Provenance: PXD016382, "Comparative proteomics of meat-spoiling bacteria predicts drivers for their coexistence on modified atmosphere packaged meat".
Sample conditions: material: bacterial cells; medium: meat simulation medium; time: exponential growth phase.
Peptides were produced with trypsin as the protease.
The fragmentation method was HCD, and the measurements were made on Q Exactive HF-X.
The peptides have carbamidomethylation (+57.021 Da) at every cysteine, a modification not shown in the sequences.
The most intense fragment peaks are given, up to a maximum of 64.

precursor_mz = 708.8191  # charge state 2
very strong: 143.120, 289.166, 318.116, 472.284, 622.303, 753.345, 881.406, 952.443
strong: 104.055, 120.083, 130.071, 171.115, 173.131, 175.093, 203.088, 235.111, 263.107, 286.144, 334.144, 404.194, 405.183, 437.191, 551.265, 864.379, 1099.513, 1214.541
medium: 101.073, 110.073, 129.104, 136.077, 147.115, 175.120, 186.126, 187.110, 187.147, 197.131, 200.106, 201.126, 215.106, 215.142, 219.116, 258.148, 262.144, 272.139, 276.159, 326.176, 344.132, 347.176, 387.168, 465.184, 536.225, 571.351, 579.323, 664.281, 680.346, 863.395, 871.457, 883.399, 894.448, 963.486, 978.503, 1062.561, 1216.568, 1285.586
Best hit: MADFAQMAFDNR - 0.90
PTMs: none
Formula: C60H89N17O19S2
Matched intensity: 66%
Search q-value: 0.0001
Protein's organism: Carnobacterium maltaromaticum
Stretches of unproven order: none
Peak labels: 175.120 (y1); 289.166 (y2); 404.194 (y3); 551.265 (y4); 622.303 (y5); 753.345 (y6); 881.406 (y7); 952.443 (y8); 1099.513 (y9); 1214.541 (y10); 1285.586 (y11); 203.088 (b2); 318.116 (b3); 465.184 (b4); 536.225 (b5); 664.281 (b6); 272.139 (y2-17); 387.168 (y3-17); 863.395 (y7-18); 864.379 (y7-17); 175.093 (a2); 437.191 (a4); 200.106 (internal-AQ); 219.116 (internal-FA); 235.111 (internal-DF-28); 263.107 (internal-DF); 334.144 (internal-ADF); 347.176 (internal-FAQ); 405.183 (internal-ADFA); 101.073 (Q immonium); 104.055 (M immonium); 120.083 (F immonium)
Probable co-eluting peptide: GIDVDNITHVVNYDVPVEK, charge 3, m/z 709.37; its peaks: 147.115 (y1); 171.115 (b2); 276.159 (y2); 286.144 (b3); 472.284 (y4); 571.351 (y5); 963.486 (y8); 1062.561 (y9)